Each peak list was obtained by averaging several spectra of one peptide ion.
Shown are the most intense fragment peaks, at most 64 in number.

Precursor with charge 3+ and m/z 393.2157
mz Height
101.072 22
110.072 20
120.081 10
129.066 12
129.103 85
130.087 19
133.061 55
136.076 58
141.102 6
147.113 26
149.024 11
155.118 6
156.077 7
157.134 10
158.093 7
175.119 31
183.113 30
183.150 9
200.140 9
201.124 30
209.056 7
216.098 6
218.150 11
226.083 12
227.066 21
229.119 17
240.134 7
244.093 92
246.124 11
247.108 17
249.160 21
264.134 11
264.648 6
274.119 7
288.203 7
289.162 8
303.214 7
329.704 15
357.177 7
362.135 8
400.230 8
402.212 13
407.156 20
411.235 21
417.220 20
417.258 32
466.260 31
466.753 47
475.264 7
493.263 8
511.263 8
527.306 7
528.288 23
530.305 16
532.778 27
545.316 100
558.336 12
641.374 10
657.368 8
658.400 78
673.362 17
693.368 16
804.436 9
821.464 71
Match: LDQYIQNRK
ID confidence: 0.99
Mods: none | Matched intensity: 62% | Cleavages seen: 8 of 8 | Protein's organism: Escherichia coli
Fragment assignments:
545.316,y(4)+
244.093,int(DQ)
129.103,y(1)-H2O+
658.400,y(5)+
821.464,y(6)+
136.076,immonium Y
466.753,y(7)-NH3++
417.258,y(3)+
201.124,a(2)+
532.778,y(8)++
147.113,y(1)+
528.288,y(4)-NH3+
101.072,immonium Q
411.235,y(6)++
407.156,int(DQY)
130.087,y(1)-NH3+
229.119,b(2)+
329.704,y(5)++
641.374,y(5)-NH3+
804.436,y(6)-NH3+
400.230,y(3)-NH3+
303.214,y(2)+
527.306,y(4)-H2O+
475.264,y(7)++
357.177,b(3)+
216.098,int(DQ-CO)
264.648,y(4)-NH3++

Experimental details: Species sampled: Escherichia coli. The data were collected using HCD fragmentation.